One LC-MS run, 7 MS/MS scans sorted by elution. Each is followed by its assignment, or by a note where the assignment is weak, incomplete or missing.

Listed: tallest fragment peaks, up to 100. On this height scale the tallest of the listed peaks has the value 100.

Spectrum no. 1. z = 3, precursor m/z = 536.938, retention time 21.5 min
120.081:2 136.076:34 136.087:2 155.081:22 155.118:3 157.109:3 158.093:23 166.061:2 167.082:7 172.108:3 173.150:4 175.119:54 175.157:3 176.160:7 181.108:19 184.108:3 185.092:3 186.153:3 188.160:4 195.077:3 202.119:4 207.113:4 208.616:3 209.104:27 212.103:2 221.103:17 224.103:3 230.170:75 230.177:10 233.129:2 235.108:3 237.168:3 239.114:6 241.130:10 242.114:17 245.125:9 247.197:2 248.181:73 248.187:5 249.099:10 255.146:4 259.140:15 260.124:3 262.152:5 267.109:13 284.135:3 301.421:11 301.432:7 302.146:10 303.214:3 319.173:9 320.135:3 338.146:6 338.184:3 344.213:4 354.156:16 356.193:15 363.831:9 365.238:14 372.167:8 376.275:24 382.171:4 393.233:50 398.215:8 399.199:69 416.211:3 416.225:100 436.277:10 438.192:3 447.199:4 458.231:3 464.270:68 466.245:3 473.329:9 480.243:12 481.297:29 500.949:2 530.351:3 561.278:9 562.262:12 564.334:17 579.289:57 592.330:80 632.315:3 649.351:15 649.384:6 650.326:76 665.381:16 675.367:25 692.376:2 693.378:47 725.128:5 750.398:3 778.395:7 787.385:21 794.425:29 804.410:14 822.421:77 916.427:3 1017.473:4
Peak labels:
m/z 136.076: Y immonium
m/z 155.081: int. PG
m/z 157.109: y1-H2O
m/z 158.093: y1-NH3
m/z 175.119: y1
m/z 181.108: int. HA-CO
m/z 207.113: int. AY-CO
m/z 208.616: y4++
m/z 209.104: int. HA
m/z 224.103: int. PGS-H2O
m/z 230.170: intact tag
m/z 235.108: int. AY
m/z 239.114: int. Q[+0.9840]H-CO
m/z 242.114: int. PGS
m/z 245.125: y2-NH3
m/z 262.152: y2
m/z 267.109: int. Q[+0.9840]H
m/z 302.146: y3-NH3
m/z 319.173: y3
m/z 338.146: int. Q[+0.9840]HA
m/z 365.238: a1
m/z 372.167: int. HAY
m/z 393.233: b1
m/z 398.215: y4-H2O
m/z 399.199: y4-NH3
m/z 416.225: y4
m/z 436.277: a2
m/z 464.270: b2
m/z 480.243: b6++
m/z 561.278: y5-H2O
m/z 562.262: y5-NH3
m/z 564.334: a3
m/z 579.289: y5
m/z 592.330: b3
m/z 632.315: y6-H2O
m/z 650.326: y6
m/z 665.381: a4
m/z 675.367: b4-H2O
m/z 693.378: b4
m/z 787.385: y7
m/z 794.425: a5
m/z 804.410: b5-H2O
m/z 822.421: b5
m/z 916.427: y8
m/z 1017.473: y9
Assignment: [+229.1629]-YAQTQ[+0.9840]HAYPGSR [very high, 99%]
Modified residues: a TMT 6/10/11-plex tag on the N-terminus and deamidation on Q5
Theoretical neutral mass: 1607.7895 Da
Backbone bonds with an ion: 11 of 11

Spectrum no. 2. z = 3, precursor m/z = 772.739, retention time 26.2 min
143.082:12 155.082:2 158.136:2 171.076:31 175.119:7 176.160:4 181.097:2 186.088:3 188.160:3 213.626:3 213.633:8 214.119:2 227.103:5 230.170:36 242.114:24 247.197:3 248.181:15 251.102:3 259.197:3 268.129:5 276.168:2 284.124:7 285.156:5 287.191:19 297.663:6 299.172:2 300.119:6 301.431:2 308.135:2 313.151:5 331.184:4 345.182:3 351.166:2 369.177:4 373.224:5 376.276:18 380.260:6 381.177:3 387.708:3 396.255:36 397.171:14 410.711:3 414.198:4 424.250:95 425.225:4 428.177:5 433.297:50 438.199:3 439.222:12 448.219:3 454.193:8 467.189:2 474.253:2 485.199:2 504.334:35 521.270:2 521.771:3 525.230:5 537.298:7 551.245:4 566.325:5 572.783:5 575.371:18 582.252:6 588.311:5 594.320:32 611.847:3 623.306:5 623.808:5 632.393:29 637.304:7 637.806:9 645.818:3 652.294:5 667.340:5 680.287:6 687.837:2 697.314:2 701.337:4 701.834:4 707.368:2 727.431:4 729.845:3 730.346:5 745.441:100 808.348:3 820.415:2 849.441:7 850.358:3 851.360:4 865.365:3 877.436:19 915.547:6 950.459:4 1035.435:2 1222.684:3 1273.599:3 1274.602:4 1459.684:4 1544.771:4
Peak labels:
m/z 143.082: int. AA
m/z 155.082: int. GP
m/z 171.076: int. P[+15.9949]G
m/z 186.088: int. QG
m/z 227.103: int. P[+15.9949]P[+15.9949]
m/z 230.170: intact tag
m/z 242.114: int. P[+15.9949]GA
m/z 259.197: a1
m/z 268.129: int. P[+15.9949]GP
m/z 284.124: int. P[+15.9949]GP[+15.9949]
m/z 287.191: b1
m/z 297.663: b4++
m/z 299.172: int. QGL
m/z 300.119: int. P[+15.9949]GE
m/z 308.135: int. HP[+15.9949]G
m/z 313.151: int. P[+15.9949]GAA
m/z 345.182: b5-H2O++
m/z 373.224: y6++
m/z 376.276: y1
m/z 381.177: int. P[+15.9949]P[+15.9949]GP
m/z 396.255: a2
m/z 397.171: int. P[+15.9949]GP[+15.9949]P[+15.9949]
m/z 410.711: b6++
m/z 424.250: b2
m/z 428.177: int. P[+15.9949]GEQ
m/z 433.297: y2
m/z 438.199: int. P[+15.9949]GPP[+15.9949]G
m/z 439.222: b7++
m/z 454.193: int. P[+15.9949]GP[+15.9949]P[+15.9949]G
m/z 485.199: int. P[+15.9949]GEQG
m/z 504.334: y3
m/z 525.230: int. PP[+15.9949]GEQ
m/z 537.298: b3
m/z 551.245: int. P[+15.9949]GP[+15.9949]P[+15.9949]GP
m/z 566.325: a4
m/z 572.783: b10++
m/z 575.371: y4
m/z 582.252: int. PP[+15.9949]GEQG
m/z 594.320: b4
m/z 632.393: y5
m/z 637.304: b11++
m/z 637.806: b11++ 13C
m/z 701.337: b12++
m/z 701.834: b12++ 13C
m/z 707.368: b5
m/z 729.845: b13++
m/z 745.441: y6
m/z 820.415: b6
m/z 849.441: a7
m/z 877.436: b7
m/z 915.547: y8
m/z 1273.599: b11
m/z 1274.602: b11 13C
Assignment: [+229.1629]-GHP[+15.9949]GP[+15.9949]P[+15.9949]GPP[+15.9949]GEQGLP[+15.9949]GAAGK[+229.1629] [moderate, 70%]

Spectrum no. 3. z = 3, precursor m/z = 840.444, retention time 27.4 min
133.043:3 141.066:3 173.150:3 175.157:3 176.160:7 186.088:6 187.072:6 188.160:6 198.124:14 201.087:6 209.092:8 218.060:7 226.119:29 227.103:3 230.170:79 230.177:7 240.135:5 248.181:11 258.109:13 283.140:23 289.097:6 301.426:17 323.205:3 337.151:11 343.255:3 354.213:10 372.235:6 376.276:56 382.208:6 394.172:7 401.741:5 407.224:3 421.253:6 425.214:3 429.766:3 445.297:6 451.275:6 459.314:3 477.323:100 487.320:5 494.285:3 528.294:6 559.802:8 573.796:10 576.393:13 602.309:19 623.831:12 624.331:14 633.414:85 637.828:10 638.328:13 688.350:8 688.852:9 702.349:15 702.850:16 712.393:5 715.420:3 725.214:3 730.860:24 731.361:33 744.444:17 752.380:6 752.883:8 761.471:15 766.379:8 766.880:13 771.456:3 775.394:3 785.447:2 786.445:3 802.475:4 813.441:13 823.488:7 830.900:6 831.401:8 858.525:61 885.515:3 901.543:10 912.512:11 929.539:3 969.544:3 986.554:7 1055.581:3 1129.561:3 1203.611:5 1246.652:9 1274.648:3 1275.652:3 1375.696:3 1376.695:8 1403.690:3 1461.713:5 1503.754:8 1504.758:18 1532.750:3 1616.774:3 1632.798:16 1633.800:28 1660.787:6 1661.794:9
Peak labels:
m/z 133.043: C(cam) immonium
m/z 186.088: int. QG
m/z 187.072: int. EG
m/z 198.124: int. PQ-CO
m/z 201.087: int. AE
m/z 209.092: int. EP-H2O
m/z 218.060: int. GC[+57.0215]
m/z 226.119: int. PQ
m/z 227.103: int. EP
m/z 230.170: intact tag
m/z 258.109: int. GAE
m/z 283.140: int. PQG
m/z 289.097: int. C[+57.0215]GA
m/z 372.235: y5-H2O++
m/z 376.276: y1
m/z 382.208: int. PQGV
m/z 407.224: b5-NH3++
m/z 421.253: y6-NH3++
m/z 429.766: y6++
m/z 459.314: y2-H2O
m/z 477.323: y2
m/z 487.320: b2
m/z 494.285: y7++
m/z 573.796: b8++
m/z 576.393: y3
m/z 602.309: b9++
m/z 633.414: y4
m/z 637.828: b10++
m/z 638.328: b10++ 13C
m/z 702.349: b11++
m/z 702.850: b11++ 13C
m/z 712.393: b4-NH3
m/z 730.860: b12++
m/z 731.361: b12++ 13C
m/z 744.444: y5-NH3
m/z 761.471: y5
m/z 766.379: b13++
m/z 766.880: y13++
m/z 813.441: b5-NH3
m/z 830.900: b14++
m/z 831.401: b14++ 13C
m/z 858.525: y6
m/z 901.543: a6
m/z 912.512: b6-NH3
m/z 929.539: b6
m/z 986.554: b7
m/z 1129.561: b8-NH3
m/z 1203.611: b9
m/z 1246.652: a10
m/z 1274.648: b10
m/z 1275.652: b10 13C
m/z 1375.696: a11
m/z 1376.695: a11 13C
m/z 1403.690: b11
m/z 1532.750: y13
m/z 1632.798: a14
m/z 1633.800: a14 13C
m/z 1660.787: b14
m/z 1661.794: b14 13C
Assignment: [+229.1629]-TRQNTVGC[+57.0215]GAEGAEPQGVTK[+229.1629] picked at isotope +1 [very high, 99%]
Modified residues: a TMT 6/10/11-plex tag on the N-terminus, carbamidomethylation on C8 and a TMT 6/10/11-plex tag on K20
Theoretical neutral mass: 2517.3011 Da
Backbone bonds with an ion: 15 of 19

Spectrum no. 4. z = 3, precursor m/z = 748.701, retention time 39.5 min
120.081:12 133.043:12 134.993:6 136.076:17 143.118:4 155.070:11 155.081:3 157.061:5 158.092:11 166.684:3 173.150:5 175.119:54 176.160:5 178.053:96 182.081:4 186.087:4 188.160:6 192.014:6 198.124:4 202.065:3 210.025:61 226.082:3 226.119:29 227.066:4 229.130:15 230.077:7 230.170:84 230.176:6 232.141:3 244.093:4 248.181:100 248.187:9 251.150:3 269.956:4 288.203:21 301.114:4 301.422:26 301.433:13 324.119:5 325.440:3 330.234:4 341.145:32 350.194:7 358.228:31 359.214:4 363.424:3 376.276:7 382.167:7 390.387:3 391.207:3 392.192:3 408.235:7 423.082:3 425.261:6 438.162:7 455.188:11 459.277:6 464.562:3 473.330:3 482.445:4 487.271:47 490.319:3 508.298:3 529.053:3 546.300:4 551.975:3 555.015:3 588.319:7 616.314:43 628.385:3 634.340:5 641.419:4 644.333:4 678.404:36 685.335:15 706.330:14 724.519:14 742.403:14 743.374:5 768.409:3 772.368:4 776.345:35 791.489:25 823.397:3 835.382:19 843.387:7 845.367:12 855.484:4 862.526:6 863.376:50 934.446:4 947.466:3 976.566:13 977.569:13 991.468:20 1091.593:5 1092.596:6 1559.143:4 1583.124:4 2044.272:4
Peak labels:
m/z 133.043: C(cam) immonium
m/z 158.092: y1-NH3
m/z 175.119: y1
m/z 230.170: intact tag
m/z 288.203: y2
m/z 301.114: int. DNA
m/z 330.234: a1
m/z 341.145: int. PQD
m/z 358.228: b1
m/z 408.235: y3-NH3
m/z 425.261: y3
m/z 455.188: int. PQDN
m/z 459.277: a2
m/z 487.271: b2
m/z 508.298: y4-CH4SO
m/z 588.319: a3
m/z 616.314: b3
m/z 678.404: y6-CH4SO
m/z 742.403: y6
m/z 776.345: b4
m/z 791.489: y7-CH4SO
m/z 835.382: a5
m/z 845.367: b5-H2O
m/z 855.484: y7
m/z 862.526: y8-CH4SO
m/z 863.376: b5
m/z 976.566: y9-CH4SO
m/z 977.569: y9-CH4SO 13C
m/z 1091.593: y10-CH4SO
m/z 1092.596: y10-CH4SO 13C
Assignment: [+229.1629]-QEEC[+57.0215]SPQDNALGLM[+15.9949]HLR picked at isotope +1 [very high, 98%]
Modified residues: a TMT 6/10/11-plex tag on the N-terminus, carbamidomethylation on C4 and oxidation on M14
Theoretical neutral mass: 2242.0673 Da
Backbone bonds with an ion: 10 of 16

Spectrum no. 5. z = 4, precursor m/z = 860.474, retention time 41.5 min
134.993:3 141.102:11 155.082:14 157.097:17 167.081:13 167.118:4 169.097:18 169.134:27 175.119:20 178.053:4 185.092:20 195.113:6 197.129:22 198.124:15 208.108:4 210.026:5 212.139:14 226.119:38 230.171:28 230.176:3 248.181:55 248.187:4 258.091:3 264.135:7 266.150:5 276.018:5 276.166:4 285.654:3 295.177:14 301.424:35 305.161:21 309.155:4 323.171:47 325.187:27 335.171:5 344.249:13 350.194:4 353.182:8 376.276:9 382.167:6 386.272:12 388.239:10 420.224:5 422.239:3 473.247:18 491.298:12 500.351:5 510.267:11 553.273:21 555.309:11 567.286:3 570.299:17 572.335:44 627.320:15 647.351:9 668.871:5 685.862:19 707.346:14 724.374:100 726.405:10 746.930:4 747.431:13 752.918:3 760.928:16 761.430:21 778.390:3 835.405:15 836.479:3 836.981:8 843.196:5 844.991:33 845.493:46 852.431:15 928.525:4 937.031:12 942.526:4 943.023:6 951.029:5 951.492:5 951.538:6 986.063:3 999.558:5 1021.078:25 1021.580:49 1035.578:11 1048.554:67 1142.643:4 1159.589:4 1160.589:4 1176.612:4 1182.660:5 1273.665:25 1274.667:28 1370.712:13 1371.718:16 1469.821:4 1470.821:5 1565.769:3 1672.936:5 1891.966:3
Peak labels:
m/z 175.119: y1
m/z 230.171: intact tag
m/z 266.150: int. PAP
m/z 285.654: y6++
m/z 305.161: y7-H2O++
m/z 309.155: int. GPPG
m/z 323.171: int. PPQ
m/z 325.187: int. QPV
m/z 353.182: int. PSPA
m/z 386.272: b1
m/z 420.224: int. PPQP
m/z 422.239: int. PQPV
m/z 473.247: y5
m/z 553.273: y6-NH3
m/z 555.309: b3-NH3
m/z 570.299: y6
m/z 572.335: b3
m/z 627.320: y7
m/z 647.351: int. PPQPVQ
m/z 685.862: y14++
m/z 707.346: y8-NH3
m/z 724.374: y8
m/z 760.928: b13++
m/z 761.430: b13++ 13C
m/z 835.405: y9-NH3
m/z 852.431: y9
m/z 942.526: b17-NH3++
m/z 943.023: b17-NH3++ 13C
m/z 951.029: b17++
m/z 951.492: y10
m/z 951.538: b17++ 13C
m/z 999.558: b18++
m/z 1048.554: y11
m/z 1159.589: y12-NH3
m/z 1160.589: y12-NH3 13C
m/z 1176.612: y12
m/z 1273.665: y13
m/z 1274.667: y13 13C
m/z 1370.712: y14
m/z 1371.718: y14 13C
Assignment: [+229.1629]-RAN[+0.9840]SVQAARPAPAPVPSPAPPQPVQPGPPGGSR [high, 95%]
Modified residues: a TMT 6/10/11-plex tag on the N-terminus and deamidation on N3
Theoretical neutral mass: 3437.8483 Da
Backbone bonds with an ion: 16 of 32

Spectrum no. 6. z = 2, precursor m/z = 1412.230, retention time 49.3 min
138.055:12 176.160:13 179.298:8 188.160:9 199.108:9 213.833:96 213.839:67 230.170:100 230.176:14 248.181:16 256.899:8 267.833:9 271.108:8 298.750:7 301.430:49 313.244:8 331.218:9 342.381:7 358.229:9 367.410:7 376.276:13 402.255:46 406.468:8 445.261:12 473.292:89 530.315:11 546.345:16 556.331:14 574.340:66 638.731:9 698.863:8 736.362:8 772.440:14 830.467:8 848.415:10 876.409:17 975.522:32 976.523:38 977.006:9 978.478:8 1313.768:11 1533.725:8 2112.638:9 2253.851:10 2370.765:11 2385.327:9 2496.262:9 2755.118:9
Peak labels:
m/z 230.170: intact tag
m/z 331.218: b1
m/z 402.255: b2
m/z 473.292: b3
m/z 546.345: a4
m/z 556.331: b4-H2O
m/z 574.340: b4
m/z 772.440: b6
m/z 975.522: y11
m/z 976.523: y11 13C
Assignment: [+229.1629]-TAATPTPSPPPPGTTQDALAGVGSTGSR picked at isotope +2 [moderate, 70%]; [+229.1629]-TAATPTPSPPPPGTTQ[+0.9840]DALAGVGSTGSR picked at isotope +1 [very low, 20%]
The 1 Da shift has two readings: isotope or deamidation.

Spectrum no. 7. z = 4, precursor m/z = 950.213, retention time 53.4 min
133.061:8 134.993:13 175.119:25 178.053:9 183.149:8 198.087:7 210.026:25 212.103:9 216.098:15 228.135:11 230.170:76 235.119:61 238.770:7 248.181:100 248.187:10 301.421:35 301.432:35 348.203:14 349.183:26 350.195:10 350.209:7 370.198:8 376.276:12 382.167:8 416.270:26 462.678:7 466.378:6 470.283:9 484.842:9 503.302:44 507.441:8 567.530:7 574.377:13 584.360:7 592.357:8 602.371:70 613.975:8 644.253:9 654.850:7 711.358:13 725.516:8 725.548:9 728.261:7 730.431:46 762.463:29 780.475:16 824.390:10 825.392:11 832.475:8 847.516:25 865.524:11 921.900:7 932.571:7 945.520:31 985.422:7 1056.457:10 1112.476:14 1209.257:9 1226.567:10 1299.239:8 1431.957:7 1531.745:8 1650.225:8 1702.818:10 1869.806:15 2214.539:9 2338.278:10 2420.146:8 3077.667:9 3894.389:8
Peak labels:
m/z 175.119: y1
m/z 230.170: intact tag
m/z 348.203: int. PHL
m/z 349.183: y3
m/z 416.270: b2
m/z 503.302: b3
m/z 574.377: a4
m/z 584.360: b4-H2O
m/z 602.371: b4
m/z 711.358: int. PEPHLH
m/z 730.431: b5
m/z 824.390: y7
m/z 825.392: y7 13C
m/z 945.520: b7
m/z 1112.476: y10
m/z 1869.806: y17
Assignment: [+229.1629]-SVSVQTNLASPEPHLHPSQ[+0.9840]SEDLGAC[+57.0215]AQFESSR picked at isotope +2 [low, 60%]; [+229.1629]-SVSVQTNLASPEPHLHPSQSEDLGAC[+57.0215]AQFESSR picked at isotope +3 [very low, 25%]
The 1 Da shift has two readings: isotope or deamidation.

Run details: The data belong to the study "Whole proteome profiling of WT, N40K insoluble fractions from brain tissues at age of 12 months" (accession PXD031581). The sample analysed here came from Mus musculus. Conditions of this sample: run type: fraction series; material: hippocampus; time: 12 months of age; extract: RIPA-insoluble fraction (8 M urea, 2% SDS); tmt mix: wild type and N40K transgenic; fraction: 33. Protein cleavage by trypsin. Mass spectrometer Q Exactive HF, fragmentation HCD.